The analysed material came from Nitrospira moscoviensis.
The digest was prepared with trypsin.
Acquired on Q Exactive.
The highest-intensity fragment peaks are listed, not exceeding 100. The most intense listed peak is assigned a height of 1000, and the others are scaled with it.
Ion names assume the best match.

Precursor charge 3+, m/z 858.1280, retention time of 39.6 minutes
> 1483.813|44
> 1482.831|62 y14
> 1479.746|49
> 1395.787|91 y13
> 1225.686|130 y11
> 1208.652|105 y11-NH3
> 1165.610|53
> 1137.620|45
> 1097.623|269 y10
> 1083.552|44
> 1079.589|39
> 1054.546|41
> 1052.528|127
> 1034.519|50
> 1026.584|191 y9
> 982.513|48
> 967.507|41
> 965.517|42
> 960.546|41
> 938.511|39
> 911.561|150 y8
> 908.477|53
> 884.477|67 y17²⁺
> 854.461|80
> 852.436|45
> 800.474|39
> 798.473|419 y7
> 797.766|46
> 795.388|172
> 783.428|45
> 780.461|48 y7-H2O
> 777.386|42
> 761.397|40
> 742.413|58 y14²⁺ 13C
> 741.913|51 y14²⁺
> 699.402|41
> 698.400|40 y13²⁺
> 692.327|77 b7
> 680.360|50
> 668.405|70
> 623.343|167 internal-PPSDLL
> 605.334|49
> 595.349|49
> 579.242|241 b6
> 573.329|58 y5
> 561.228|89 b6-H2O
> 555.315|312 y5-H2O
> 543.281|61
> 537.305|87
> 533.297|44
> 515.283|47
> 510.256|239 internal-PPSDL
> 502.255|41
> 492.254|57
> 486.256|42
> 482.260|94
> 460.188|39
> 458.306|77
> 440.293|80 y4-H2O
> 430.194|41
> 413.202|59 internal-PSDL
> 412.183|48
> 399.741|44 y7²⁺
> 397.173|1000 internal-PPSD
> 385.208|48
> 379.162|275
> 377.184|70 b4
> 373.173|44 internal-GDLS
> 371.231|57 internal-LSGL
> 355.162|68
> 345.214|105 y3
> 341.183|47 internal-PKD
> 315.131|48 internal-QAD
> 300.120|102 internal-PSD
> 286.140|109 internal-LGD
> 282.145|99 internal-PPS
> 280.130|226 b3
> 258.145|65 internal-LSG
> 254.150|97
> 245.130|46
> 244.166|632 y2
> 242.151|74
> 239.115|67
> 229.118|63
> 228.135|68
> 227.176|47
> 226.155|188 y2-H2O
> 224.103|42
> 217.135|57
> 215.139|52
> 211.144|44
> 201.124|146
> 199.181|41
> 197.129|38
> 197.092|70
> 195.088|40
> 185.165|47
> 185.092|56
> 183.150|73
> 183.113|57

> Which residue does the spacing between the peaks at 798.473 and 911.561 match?
A gap of 113.088 fits leucine or isoleucine (L/I), residue mass 113.084.

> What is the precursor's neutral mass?
It is 2571.362 Da, since (m/z − 1.00728) × 3 gives that value.

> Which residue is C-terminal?
Lysine (K)

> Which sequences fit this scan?
- (-17.03)-QAPPSDLLGDLSGLQADLPKDLTPK (prob. 99%)

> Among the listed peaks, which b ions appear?
b3, b4, b6 and b7.

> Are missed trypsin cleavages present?
Cleavage did not occur after K20; the total is 1.

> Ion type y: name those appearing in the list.
y2, y3, y5, y7, y8, y9, y10, y11, y13, y14 and y17.